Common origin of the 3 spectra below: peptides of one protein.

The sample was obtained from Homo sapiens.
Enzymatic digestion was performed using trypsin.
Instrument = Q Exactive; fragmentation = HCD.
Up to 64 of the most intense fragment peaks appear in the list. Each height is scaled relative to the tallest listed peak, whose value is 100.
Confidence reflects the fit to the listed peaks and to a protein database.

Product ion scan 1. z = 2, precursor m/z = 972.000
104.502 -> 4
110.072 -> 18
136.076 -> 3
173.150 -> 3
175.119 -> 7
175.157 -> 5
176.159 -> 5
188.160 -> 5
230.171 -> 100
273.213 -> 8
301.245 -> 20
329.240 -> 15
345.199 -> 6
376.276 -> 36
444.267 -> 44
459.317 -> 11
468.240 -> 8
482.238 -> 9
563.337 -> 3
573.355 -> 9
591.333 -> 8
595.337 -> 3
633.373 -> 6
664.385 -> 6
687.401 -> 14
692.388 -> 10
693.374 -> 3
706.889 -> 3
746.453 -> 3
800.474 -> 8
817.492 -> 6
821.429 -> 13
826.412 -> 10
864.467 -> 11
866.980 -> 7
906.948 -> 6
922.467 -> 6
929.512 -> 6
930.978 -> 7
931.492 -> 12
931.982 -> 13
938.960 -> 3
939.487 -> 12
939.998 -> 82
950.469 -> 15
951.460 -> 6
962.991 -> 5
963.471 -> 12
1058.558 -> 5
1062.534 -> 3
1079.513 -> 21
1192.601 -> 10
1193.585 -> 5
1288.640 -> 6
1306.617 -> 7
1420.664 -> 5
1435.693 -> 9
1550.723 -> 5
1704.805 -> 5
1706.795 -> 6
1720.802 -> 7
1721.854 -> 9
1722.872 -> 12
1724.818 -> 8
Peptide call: [+229.1629]-VDFTEEEINNM[+15.9949]K[+229.1629]
Confidence: confident, 99%
Fragment ions:
104.502 -> 4 ?
110.072 -> 18 ?
136.076 -> 3 ?
173.150 -> 3 ?
175.119 -> 7 ?
175.157 -> 5 ?
176.159 -> 5 ?
188.160 -> 5 ?
230.171 -> 100 whole tag
273.213 -> 8 ?
301.245 -> 20 a1
329.240 -> 15 b1
345.199 -> 6 ?
376.276 -> 36 y1
444.267 -> 44 b2
459.317 -> 11 y2-CH4SO
468.240 -> 8 ?
482.238 -> 9 ?
563.337 -> 3 a3
573.355 -> 9 y3-CH4SO
591.333 -> 8 b3
595.337 -> 3 ?
633.373 -> 6 ?
664.385 -> 6 a4
687.401 -> 14 y4-CH4SO
692.388 -> 10 b4
693.374 -> 3 ?
706.889 -> 3 ?
746.453 -> 3 ?
800.474 -> 8 ?
817.492 -> 6 ?
821.429 -> 13 b5
826.412 -> 10 ?
864.467 -> 11 y5
866.980 -> 7 ?
906.948 -> 6 ?
922.467 -> 6 ?
929.512 -> 6 ?
930.978 -> 7 ?
931.492 -> 12 ?
931.982 -> 13 ?
938.960 -> 3 ?
939.487 -> 12 ?
939.998 -> 82 precursor-CH4SO^2
950.469 -> 15 b6
951.460 -> 6 ?
962.991 -> 5 precursor-H2O^2
963.471 -> 12 precursor-NH3^2
1058.558 -> 5 ?
1062.534 -> 3 ?
1079.513 -> 21 b7
1192.601 -> 10 b8
1193.585 -> 5 ?
1288.640 -> 6 b9-H2O
1306.617 -> 7 b9
1420.664 -> 5 b10
1435.693 -> 9 ?
1550.723 -> 5 ?
1704.805 -> 5 ?
1706.795 -> 6 ?
1720.802 -> 7 ?
1721.854 -> 9 ?
1722.872 -> 12 ?
1724.818 -> 8 ?

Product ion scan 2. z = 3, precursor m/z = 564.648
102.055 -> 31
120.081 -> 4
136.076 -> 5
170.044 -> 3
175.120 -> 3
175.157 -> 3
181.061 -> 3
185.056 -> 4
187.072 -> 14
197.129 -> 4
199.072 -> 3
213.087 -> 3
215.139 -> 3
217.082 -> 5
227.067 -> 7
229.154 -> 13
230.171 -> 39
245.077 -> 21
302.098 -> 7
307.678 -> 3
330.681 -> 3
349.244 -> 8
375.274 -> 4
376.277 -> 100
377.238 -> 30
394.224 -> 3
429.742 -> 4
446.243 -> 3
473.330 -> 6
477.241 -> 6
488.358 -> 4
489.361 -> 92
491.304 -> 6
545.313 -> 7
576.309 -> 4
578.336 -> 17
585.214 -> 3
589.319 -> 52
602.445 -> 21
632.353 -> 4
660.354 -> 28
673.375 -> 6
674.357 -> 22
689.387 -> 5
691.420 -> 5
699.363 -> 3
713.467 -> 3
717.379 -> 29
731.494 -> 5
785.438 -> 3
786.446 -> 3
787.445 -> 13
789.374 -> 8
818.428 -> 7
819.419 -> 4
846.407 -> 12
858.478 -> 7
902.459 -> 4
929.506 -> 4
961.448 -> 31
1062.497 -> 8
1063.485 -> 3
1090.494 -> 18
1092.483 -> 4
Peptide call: [+229.1629]-FPDAGEDELLK[+229.1629]
Confidence: confident, 99%
Fragment ions:
102.055 -> 31 E immonium
120.081 -> 4 F immonium
136.076 -> 5 ?
170.044 -> 3 ?
175.120 -> 3 ?
175.157 -> 3 ?
181.061 -> 3 ?
185.056 -> 4 ?
187.072 -> 14 internal-DA
197.129 -> 4 ?
199.072 -> 3 ?
213.087 -> 3 internal-PD
215.139 -> 3 ?
217.082 -> 5 internal-ED-CO
227.067 -> 7 internal-ED-H2O
229.154 -> 13 ?
230.171 -> 39 whole tag
245.077 -> 21 internal-ED
302.098 -> 7 internal-GED
307.678 -> 3 ?
330.681 -> 3 ?
349.244 -> 8 a1
375.274 -> 4 ?
376.277 -> 100 y1
377.238 -> 30 b1
394.224 -> 3 ?
429.742 -> 4 ?
446.243 -> 3 ?
473.330 -> 6 ?
477.241 -> 6 ?
488.358 -> 4 ?
489.361 -> 92 y2
491.304 -> 6 ?
545.313 -> 7 ?
576.309 -> 4 ?
578.336 -> 17 ?
585.214 -> 3 internal-PDAGED
589.319 -> 52 b3
602.445 -> 21 y3
632.353 -> 4 ?
660.354 -> 28 b4
673.375 -> 6 ?
674.357 -> 22 ?
689.387 -> 5 a5
691.420 -> 5 ?
699.363 -> 3 b5-H2O
713.467 -> 3 ?
717.379 -> 29 b5
731.494 -> 5 y4
785.438 -> 3 ?
786.446 -> 3 ?
787.445 -> 13 ?
789.374 -> 8 ?
818.428 -> 7 ?
819.419 -> 4 ?
846.407 -> 12 ?
858.478 -> 7 ?
902.459 -> 4 ?
929.506 -> 4 ?
961.448 -> 31 b7
1062.497 -> 8 a8
1063.485 -> 3 ?
1090.494 -> 18 b8
1092.483 -> 4 ?
Further peaks fit a co-eluting peptide: [+229.1629]-SEVELAAALSDK[+229.1629] (3+, m/z 564.33): b2 446.243, y2 491.304, b3 545.313, y3 578.336, b4 674.357, y4 691.420, b5 787.445, b6 858.478

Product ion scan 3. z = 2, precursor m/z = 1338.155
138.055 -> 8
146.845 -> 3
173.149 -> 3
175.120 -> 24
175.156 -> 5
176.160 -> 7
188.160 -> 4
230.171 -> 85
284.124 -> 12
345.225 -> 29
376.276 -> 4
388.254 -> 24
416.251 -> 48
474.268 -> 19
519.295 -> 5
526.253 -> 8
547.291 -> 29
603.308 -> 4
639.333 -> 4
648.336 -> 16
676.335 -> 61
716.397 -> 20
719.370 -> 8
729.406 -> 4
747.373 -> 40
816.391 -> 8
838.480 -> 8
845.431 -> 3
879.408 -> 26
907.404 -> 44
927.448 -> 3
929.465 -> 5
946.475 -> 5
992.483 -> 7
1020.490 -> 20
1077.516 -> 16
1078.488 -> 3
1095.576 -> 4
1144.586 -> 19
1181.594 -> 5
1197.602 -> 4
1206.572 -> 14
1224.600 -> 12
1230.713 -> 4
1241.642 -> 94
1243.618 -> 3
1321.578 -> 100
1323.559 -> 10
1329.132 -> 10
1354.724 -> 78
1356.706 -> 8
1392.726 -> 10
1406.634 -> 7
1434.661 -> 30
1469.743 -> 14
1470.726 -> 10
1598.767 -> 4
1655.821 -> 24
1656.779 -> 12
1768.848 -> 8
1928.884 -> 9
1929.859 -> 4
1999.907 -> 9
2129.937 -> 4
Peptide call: [+229.1629]-WMEAC[+57.0215]LGEDLPPTTELEEGLR
Confidence: confident, 99%
Fragment ions:
138.055 -> 8 ?
146.845 -> 3 ?
173.149 -> 3 ?
175.120 -> 24 y1
175.156 -> 5 ?
176.160 -> 7 ?
188.160 -> 4 ?
230.171 -> 85 whole tag
284.124 -> 12 ?
345.225 -> 29 y3
376.276 -> 4 ?
388.254 -> 24 a1
416.251 -> 48 b1
474.268 -> 19 y4
519.295 -> 5 a2
526.253 -> 8 internal-PPTTE
547.291 -> 29 b2
603.308 -> 4 y5
639.333 -> 4 internal-PPTTEL
648.336 -> 16 a3
676.335 -> 61 b3
716.397 -> 20 y6
719.370 -> 8 ?
729.406 -> 4 ?
747.373 -> 40 b4
816.391 -> 8 ?
838.480 -> 8 ?
845.431 -> 3 y7
879.408 -> 26 a5
907.404 -> 44 b5
927.448 -> 3 ?
929.465 -> 5 y8-NH3
946.475 -> 5 y8
992.483 -> 7 ?
1020.490 -> 20 b6
1077.516 -> 16 b7
1078.488 -> 3 ?
1095.576 -> 4 ?
1144.586 -> 19 y10
1181.594 -> 5 ?
1197.602 -> 4 ?
1206.572 -> 14 ?
1224.600 -> 12 y11-NH3
1230.713 -> 4 ?
1241.642 -> 94 y11
1243.618 -> 3 ?
1321.578 -> 100 b9
1323.559 -> 10 ?
1329.132 -> 10 precursor-H2O^2
1354.724 -> 78 y12
1356.706 -> 8 ?
1392.726 -> 10 ?
1406.634 -> 7 ?
1434.661 -> 30 b10
1469.743 -> 14 y13
1470.726 -> 10 ?
1598.767 -> 4 ?
1655.821 -> 24 y15
1656.779 -> 12 ?
1768.848 -> 8 ?
1928.884 -> 9 ?
1929.859 -> 4 ?
1999.907 -> 9 ?
2129.937 -> 4 ?

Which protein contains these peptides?
Ras GTPase-activating-like protein IQGAP1 (IQGAP1, P46940).